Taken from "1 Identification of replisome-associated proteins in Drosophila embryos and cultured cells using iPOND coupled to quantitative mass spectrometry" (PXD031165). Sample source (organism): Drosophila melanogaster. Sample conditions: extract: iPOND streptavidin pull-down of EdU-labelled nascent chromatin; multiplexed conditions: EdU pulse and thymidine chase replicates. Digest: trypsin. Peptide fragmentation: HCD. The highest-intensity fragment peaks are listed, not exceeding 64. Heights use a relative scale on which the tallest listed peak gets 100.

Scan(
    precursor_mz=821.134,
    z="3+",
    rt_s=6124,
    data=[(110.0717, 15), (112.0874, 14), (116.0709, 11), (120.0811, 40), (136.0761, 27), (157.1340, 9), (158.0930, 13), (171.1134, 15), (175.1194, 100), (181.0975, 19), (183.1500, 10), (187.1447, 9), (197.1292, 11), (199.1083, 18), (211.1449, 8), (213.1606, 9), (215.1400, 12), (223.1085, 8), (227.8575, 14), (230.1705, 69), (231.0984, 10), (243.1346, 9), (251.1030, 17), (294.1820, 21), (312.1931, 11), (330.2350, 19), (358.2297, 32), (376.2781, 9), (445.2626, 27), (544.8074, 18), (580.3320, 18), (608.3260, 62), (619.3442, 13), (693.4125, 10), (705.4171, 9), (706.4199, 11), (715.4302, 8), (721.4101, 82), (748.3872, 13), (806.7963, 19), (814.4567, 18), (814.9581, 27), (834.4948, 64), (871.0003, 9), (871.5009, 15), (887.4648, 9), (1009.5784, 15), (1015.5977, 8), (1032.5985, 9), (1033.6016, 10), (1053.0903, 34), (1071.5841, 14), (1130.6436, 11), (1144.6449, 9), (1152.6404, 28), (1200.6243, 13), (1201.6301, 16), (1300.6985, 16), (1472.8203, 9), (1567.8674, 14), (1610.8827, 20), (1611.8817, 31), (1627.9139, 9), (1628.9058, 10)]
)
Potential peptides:
  [TMT6plex]-QSYILPTIVEALRETITER 99%
Modified residues: a TMT 6/10/11-plex tag on the N-terminus; Share of listed intensity explained: 76%; Order not shown by the fragments: P6-T7, I8-E10, A11-R13, T15-E18
Explained peaks:
- 112.0874: immonium R-NH3
- 136.0761: immonium Y
- 158.0930: y1-NH3
- 171.1134: PT-CO internal
- 175.1194: y1
- 181.0975: PT-H2O internal
- 183.1500: LP-CO internal
- 187.1447: TI-CO internal
- 197.1292: TI-H2O internal
- 199.1083: PT internal
- 211.1449: LP internal
- 213.1606: IV internal
- 215.1400: TI internal
- 223.1085: SY-CO internal
- 230.1705: intact tag
- 231.0984: ET internal
- 251.1030: SY internal
- 294.1820: LPT-H2O internal
- 312.1931: LPT internal
- 330.2350: a1
- 358.2297: b1
- 445.2626: b2
- 544.8074: y9++
- 580.3320: a3
- 608.3260: b3
- 619.3442: y5
- 693.4125: a4
- 721.4101: b4
- 748.3872: y6
- 814.4567: y14++
- 814.9581: y14++ isotope
- 834.4948: b5
- 871.0003: y15++
- 871.5009: y15++ isotope
- 887.4648: y7-NH3
- 1032.5985: b7
- 1033.6016: b7 isotope
- 1071.5841: y9-NH3
- 1200.6243: y10-NH3
- 1201.6301: y10-NH3 isotope
- 1610.8827: y14-NH3
- 1611.8817: y14-NH3 isotope
- 1627.9139: y14
- 1628.9058: y14 isotope